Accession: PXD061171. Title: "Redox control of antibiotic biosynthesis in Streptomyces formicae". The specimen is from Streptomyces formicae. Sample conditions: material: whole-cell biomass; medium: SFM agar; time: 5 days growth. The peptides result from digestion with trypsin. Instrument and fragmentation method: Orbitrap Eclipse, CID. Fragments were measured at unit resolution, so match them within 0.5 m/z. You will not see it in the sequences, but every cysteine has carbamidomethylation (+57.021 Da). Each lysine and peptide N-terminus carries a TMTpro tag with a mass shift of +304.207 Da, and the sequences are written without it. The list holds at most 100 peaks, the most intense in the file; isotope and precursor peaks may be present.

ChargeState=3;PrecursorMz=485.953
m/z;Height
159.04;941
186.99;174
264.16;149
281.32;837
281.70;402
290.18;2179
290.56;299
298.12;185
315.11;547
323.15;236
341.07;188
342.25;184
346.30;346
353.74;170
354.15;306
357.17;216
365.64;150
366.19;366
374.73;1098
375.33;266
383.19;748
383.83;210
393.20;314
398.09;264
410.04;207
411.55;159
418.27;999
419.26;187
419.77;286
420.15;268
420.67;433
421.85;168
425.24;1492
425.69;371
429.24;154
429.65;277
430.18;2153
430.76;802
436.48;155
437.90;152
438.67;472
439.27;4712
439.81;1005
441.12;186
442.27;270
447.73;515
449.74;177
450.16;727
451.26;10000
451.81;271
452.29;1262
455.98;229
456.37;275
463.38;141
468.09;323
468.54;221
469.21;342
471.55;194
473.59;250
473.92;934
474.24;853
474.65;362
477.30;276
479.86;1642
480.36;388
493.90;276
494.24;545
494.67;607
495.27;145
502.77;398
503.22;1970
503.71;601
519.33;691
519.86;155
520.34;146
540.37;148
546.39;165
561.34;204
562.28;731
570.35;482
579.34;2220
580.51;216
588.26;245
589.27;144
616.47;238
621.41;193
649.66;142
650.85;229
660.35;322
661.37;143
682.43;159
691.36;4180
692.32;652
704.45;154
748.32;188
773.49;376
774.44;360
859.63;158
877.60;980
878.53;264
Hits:
1) LTGDWQK	very high, 99%
PTMs: only the fixed ones; Molecular formula: C54[13C]14H108N12[15N]4O18; Bonds covered: 5 of 6; Protein: Small ribosomal subunit protein bS16 (rpsP, A0A291QH74); Location: 76-82; Precursor neutral mass: 1454.837 Da
Matched peaks: 451.26 (y1) | 439.27 (b5²⁺) | 691.36 (b4) | 579.34 (y2) | 290.18 (y2²⁺) | 430.18 (b5-H2O²⁺) | 503.22 (b6²⁺) | 479.86 (p-H2O³⁺) | 418.27 (b1) | 159.04 (W immonium) | 562.28 (y2-NH3) | 519.33 (b2) | 692.32 (b4 13C) | 469.21 (y5²⁺) | 580.51 (y2 13C) | 561.34 (y2-H2O) | 419.26 (b1 13C)